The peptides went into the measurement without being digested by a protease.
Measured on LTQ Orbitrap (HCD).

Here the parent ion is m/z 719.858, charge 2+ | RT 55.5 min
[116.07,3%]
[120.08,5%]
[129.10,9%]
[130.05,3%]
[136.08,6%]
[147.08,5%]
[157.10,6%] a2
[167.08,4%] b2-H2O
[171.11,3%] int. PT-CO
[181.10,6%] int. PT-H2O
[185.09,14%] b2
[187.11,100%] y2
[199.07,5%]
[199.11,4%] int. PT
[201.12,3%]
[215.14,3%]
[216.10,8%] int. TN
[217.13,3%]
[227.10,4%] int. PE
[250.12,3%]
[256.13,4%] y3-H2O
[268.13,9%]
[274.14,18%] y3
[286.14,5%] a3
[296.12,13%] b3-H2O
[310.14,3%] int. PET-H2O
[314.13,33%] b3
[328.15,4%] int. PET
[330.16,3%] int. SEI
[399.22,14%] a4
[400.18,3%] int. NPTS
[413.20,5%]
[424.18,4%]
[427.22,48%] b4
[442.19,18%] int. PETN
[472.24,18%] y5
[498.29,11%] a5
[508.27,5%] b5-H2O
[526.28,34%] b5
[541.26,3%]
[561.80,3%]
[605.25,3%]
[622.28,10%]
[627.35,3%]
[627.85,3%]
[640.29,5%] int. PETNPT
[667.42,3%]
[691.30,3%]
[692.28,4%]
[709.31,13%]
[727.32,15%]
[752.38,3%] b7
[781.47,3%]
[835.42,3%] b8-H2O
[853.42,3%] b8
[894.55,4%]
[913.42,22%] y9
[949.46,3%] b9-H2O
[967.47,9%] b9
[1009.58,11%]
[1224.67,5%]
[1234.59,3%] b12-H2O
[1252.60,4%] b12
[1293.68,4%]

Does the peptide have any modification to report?
Nope.

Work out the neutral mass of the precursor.
In daltons, 1437.701, from (m/z − 1.00728) × 2.

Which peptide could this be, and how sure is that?
PSEIVPETNPTSPA [0.99]